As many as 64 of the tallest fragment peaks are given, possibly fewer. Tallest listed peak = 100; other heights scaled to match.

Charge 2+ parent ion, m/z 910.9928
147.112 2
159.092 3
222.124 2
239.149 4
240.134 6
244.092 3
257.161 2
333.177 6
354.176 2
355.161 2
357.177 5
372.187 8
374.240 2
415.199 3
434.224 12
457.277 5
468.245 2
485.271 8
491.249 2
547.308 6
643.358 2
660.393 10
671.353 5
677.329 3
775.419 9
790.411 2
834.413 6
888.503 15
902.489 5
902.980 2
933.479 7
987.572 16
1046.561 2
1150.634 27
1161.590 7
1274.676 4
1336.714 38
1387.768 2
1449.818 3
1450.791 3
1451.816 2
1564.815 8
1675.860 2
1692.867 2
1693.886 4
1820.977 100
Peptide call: KQDIWYVIDLLTGEK
Estimated probability: 0.99
Not ruled out: none close
Modified residues: none
Molecular formula: C85H133N19O25
Cleavages seen: 12 of 14
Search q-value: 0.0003
Source protein: Serine/threonine-protein kinase/endoribonuclease IRE1 (ERN1, O75460)
Protein positions: 121-135
Measured neutral mass: 1819.971 Da
Residues whose order the peaks leave open: K1-Q2, G13-E14
Ion assignments:
* 147.112 = y_1
* 333.177 = y_3
* 434.224 = y_4
* 547.308 = y_5
* 660.393 = y_6
* 775.419 = y_7
* 888.503 = y_8
* 987.572 = y_9
* 1150.634 = y_10
* 1336.714 = y_11
* 1564.815 = y_13
* 257.161 = b_2
* 372.187 = b_3
* 485.271 = b_4
* 671.353 = b_5
* 834.413 = b_6
* 933.479 = b_7
* 1046.561 = b_8
* 1161.590 = b_9
* 1274.676 = b_10
* 1387.768 = b_11
* 1675.860 = y_14-NH3
* 239.149 = b_2-H2O
* 240.134 = b_2-NH3
* 354.176 = b_3-H2O
* 355.161 = b_3-NH3
* 468.245 = b_4-NH3
* 457.277 = a_4
* 643.358 = a_5
* 1820.977 = precursor
* 244.092 = internal QD
* 357.177 = internal QDI
* 415.199 = internal DIW
* 491.249 = internal YVID
* 159.092 = immonium W

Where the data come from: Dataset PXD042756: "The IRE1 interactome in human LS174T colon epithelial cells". Organism of origin: Homo sapiens. The sample: strain: LS174T; material: colon epithelial cell line. Proteolysis was carried out with trypsin. The instrument was Q Exactive. Processing: isotope clusters collapsed and converted to charge 1; other peaks left as measured.